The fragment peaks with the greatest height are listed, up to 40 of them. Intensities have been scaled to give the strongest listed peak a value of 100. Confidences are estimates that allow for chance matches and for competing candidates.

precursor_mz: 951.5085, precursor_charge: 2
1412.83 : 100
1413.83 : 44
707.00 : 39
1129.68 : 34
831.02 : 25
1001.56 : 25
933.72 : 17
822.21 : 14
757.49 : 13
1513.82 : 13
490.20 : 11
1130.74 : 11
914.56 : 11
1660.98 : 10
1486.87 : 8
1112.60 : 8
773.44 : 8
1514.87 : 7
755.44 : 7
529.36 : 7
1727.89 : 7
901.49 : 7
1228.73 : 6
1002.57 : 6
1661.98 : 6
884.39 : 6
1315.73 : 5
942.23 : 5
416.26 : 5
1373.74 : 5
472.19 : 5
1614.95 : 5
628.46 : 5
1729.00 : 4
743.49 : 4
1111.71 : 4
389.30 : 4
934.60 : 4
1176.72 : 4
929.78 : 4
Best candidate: IQFTPSVQSGNDVLQIR - secure, 99%
Theoretical neutral mass: 1901.0007 Da
Bond coverage: 14 of 16
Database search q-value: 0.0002
Source protein: ABC-type transport system, ATP-binding protein (CD630_01700, Q18CQ9)
Position in protein: 320-336
Protein's organism: Clostridioides difficile
Order taken from the database: I1-Q2, G10-N11
Matched peaks: 1412.83 y13+, 1413.83 y13+ iso1, 707.00 y13++, 1129.68 y10+, 831.02 y15++, 1001.56 y9+, 822.21 y15-H2O++, 757.49 y14++, 1513.82 y14+, 490.20 b4+, 1130.74 y10+ iso1, 914.56 y8+, 1660.98 y15+, 1486.87 b14+, 1112.60 y10-NH3+, 773.44 b7+, 1514.87 y14+ iso1, 755.44 b7-H2O+, 529.36 y4+, 1727.89 b16+, 901.49 b8+, 1228.73 y11+, 1002.57 y9+ iso1, 1661.98 y15+ iso1, 884.39 b8-NH3+, 1315.73 y12+, 416.26 y3+, 1373.74 b13+, 472.19 b4-H2O+, 1614.95 b15+, 628.46 y5+, 1729.00 b16+ iso1, 743.49 y6+, 1111.71 y10-H2O+, 389.30 b3+

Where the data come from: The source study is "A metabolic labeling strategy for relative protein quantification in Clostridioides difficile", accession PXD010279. The specimen is from Clostridioides difficile 630. Sample details: strain: 630Δerm; material: cells; extract: cytosolic protein fraction; medium: brain heart infusion (BHI) complex medium; time: late exponential phase; internal standard: 15N-labelled cells grown on 15N-CDCM. Peptides were generated by digestion with trypsin. Instrument: LTQ Orbitrap Velos; fragmentation: CID. Fragments were measured at unit resolution, so match them within 0.5 m/z.